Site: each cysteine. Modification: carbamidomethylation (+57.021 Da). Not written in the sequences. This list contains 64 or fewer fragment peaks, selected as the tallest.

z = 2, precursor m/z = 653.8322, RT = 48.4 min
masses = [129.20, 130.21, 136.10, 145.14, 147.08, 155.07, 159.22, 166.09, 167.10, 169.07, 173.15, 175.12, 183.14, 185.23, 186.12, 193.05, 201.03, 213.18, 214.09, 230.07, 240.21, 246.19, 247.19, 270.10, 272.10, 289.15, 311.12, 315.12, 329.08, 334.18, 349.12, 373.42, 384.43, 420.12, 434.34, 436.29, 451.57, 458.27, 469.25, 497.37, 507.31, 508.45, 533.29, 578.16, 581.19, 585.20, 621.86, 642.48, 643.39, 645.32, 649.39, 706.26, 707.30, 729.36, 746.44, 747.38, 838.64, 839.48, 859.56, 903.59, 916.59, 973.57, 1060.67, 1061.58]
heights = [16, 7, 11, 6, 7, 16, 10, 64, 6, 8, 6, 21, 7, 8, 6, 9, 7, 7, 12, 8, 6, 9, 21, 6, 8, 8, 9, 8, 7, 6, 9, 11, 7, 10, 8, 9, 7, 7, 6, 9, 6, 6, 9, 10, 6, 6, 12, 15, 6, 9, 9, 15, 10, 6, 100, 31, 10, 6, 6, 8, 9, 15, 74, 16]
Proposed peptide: VM(ox)SGGLPAAAFGGR - 0.99
Molecular formula: C56H91N17O17S; Bond coverage: 11 of 13; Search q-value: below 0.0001; Taxon: Mycolicibacterium smegmatis; Neutral mass: 1305.650 Da; Order not shown by the fragments: V1-M2
Ions assigned:
175.12,y1
289.15,y3
436.29,y4
507.31,y5
649.39,y7
746.44,y8
859.56,y9
916.59,y10
973.57,y11
1060.67,y12
247.19,b2
334.18,b3
729.36,b8
214.09,y2-H2O
272.10,y3-NH3
533.29,a6
747.38,y8 isotope
1061.58,y12 isotope

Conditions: Species: Mycolicibacterium smegmatis. The sample: material: whole cells; medium: Middlebrook 7H9; time: mid-exponential phase (OD600 0.8); genotype: wild type. For digestion, trypsin was used. Tandem mass spectra were obtained on Orbitrap Fusion. Fragment m/z values are accurate only to about 0.5.